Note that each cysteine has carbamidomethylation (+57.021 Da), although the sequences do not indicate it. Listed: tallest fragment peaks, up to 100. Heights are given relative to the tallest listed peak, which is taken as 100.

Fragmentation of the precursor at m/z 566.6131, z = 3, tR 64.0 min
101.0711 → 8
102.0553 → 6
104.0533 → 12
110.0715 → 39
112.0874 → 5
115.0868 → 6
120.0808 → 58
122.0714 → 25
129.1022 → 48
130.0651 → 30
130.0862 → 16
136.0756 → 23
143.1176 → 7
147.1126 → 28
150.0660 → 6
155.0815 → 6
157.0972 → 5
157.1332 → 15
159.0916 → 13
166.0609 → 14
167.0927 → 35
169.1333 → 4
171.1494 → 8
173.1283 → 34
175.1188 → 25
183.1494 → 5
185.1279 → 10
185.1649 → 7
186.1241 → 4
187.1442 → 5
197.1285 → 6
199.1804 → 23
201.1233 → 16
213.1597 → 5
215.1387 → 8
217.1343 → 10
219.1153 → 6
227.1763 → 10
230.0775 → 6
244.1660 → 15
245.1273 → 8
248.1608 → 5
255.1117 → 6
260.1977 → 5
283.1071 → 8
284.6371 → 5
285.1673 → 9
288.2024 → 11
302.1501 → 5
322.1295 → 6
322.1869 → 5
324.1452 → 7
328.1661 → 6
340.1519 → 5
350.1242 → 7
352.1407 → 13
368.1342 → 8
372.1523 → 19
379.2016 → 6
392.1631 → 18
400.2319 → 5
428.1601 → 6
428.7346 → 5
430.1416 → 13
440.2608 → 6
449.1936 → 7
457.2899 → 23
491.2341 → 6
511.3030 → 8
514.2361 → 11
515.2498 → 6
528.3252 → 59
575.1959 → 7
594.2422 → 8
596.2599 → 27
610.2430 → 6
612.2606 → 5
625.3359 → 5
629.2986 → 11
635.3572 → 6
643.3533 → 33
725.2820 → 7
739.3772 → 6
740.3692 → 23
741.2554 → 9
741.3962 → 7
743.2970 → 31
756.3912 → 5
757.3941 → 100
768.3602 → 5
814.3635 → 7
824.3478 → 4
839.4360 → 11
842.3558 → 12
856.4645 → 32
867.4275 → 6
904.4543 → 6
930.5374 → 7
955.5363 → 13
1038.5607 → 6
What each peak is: 104.0533: imm. M | 110.0715: imm. H | 112.0874: imm. R-NH3 | 120.0808: imm. F | 129.1022: y(1)-H2O | 130.0862: y(1)-NH3 | 147.1126: y(1) | 159.0916: imm. W | 166.0609: b(1) | 217.1343: int(PF-CO) | 230.0775: int(ND) | 244.1660: y(2) | 245.1273: int(PF) | 285.1673: int(AGR) | 324.1452: a(2) | 352.1407: b(2) | 372.1523: b(5)++ | 379.2016: y(7)++ | 392.1631: int(PFM(+15.99)) | 428.7346: y(8)++ | 440.2608: y(4)-NH3 | 449.1936: b(3) | 457.2899: y(4) | 491.2341: int(PFM(+15.99)V) | 511.3030: y(5)-NH3 | 528.3252: y(5) | 596.2599: b(4) | 625.3359: y(6)-H2O | 643.3533: y(6) | 725.2820: b(5)-H2O | 739.3772: y(7)-H2O | 740.3692: y(7)-NH3 | 743.2970: b(5) | 757.3941: y(7) | 824.3478: b(6)-H2O | 839.4360: y(8)-NH3 | 856.4645: y(8) | 955.5363: y(9)
Potential peptides:
1) (+27.99)-HWPFM(+15.99)VVNDAGRPK | highly likely, 90%
Calculated mass: 1696.8144 Da | Protein match: Heat shock cognate 71 kDa protein (HSPA8, P11142) | Position in protein: 89-102 | Observed mass: 1696.817 Da | Order not fixed by the main ion series: G11-R12

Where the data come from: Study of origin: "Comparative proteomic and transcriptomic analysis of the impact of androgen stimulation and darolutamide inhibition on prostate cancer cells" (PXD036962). Sample origin: Homo sapiens. The sample: strain: VCaP; material: prostate cancer cell line. Digested with trypsin. Precursors were fragmented using HCD; instrument: Q Exactive Plus.